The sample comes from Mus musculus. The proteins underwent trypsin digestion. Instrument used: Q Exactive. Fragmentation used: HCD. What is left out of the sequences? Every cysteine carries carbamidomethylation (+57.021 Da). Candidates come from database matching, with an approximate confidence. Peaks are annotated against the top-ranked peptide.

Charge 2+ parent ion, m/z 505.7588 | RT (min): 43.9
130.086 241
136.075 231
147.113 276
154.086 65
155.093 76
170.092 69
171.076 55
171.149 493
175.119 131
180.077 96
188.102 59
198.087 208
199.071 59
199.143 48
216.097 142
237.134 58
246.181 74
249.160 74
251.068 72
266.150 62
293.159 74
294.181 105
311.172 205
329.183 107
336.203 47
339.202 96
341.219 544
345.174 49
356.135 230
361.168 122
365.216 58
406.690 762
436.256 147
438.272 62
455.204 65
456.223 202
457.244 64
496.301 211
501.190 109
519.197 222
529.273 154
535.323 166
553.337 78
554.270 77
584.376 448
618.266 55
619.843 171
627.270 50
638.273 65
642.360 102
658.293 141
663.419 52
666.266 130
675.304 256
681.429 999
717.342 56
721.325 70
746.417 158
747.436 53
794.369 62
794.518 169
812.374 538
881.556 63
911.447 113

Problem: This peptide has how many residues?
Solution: Residues: 7.

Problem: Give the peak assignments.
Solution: y1 +K (147.113), y2 +F (294.181), y3 +Y (457.244), y4 +W[Dioxidation] (675.304), y5 +H (812.374), y5^2 (406.690), y6 +V (911.447), y6^2 (456.223), b2 +VV (199.143), b3 +H (336.203), b4 +W[Dioxidation] (554.270), b5 +Y (717.342), y1-17 (130.086), y4-17 (658.293), a2 (171.149), internal VHW[Dioxidation] (455.204), internal HW[Dioxidation]Y (519.197), internal VHW[Dioxidation]Y (618.266), internal HW[Dioxidation]YF (666.266), immonium Y (136.075)

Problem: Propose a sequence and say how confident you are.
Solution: VVHW[Dioxidation]YFK (90%)